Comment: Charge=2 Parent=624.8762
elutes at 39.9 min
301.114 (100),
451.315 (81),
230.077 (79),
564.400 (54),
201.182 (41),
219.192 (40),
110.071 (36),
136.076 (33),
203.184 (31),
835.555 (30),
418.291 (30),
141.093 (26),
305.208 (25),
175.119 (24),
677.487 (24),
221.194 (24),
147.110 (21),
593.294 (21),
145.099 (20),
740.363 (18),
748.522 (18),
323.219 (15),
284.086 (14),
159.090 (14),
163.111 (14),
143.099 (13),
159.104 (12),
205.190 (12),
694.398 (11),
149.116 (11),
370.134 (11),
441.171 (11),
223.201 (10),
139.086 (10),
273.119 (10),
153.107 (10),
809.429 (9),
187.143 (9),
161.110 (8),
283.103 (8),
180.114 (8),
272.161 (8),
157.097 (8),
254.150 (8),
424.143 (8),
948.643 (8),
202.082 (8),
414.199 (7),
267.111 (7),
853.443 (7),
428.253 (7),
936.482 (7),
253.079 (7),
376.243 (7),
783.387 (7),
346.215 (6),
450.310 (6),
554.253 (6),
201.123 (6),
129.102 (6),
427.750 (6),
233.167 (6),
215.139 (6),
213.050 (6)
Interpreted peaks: 202.082 -> a2, 213.050 -> b2-NH3, 230.077 -> b2, 254.150 -> int ALS-H2O, 272.161 -> int ALS, 273.119 -> a3, 283.103 -> b3-H2O, 284.086 -> b3-NH3, 301.114 -> b3, 414.199 -> b4, 451.315 -> y1, 554.253 -> b6-H2O, 564.400 -> y2, 677.487 -> y3, 748.522 -> y4, 835.555 -> y5, 948.643 -> y6
Best candidate: NDALSAIIK(itraq8)
Chance of being right: 99%
PTMs: an iTRAQ 8-plex tag on K9; Molecular formula: C48[13C]7H97N14[15N]O17; Mass error: -1.1 ppm; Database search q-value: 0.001; Organism: Penaeus vannamei; Precursor neutral mass: 1247.738 Da

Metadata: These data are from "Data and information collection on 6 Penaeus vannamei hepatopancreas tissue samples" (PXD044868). The sample is from Penaeus vannamei. Recorded for this sample: material: hepatopancreas; treatment: white spot syndrome virus infection; time: 12 h post infection. Proteolytic enzyme: trypsin. Acquired on Q Exactive HF.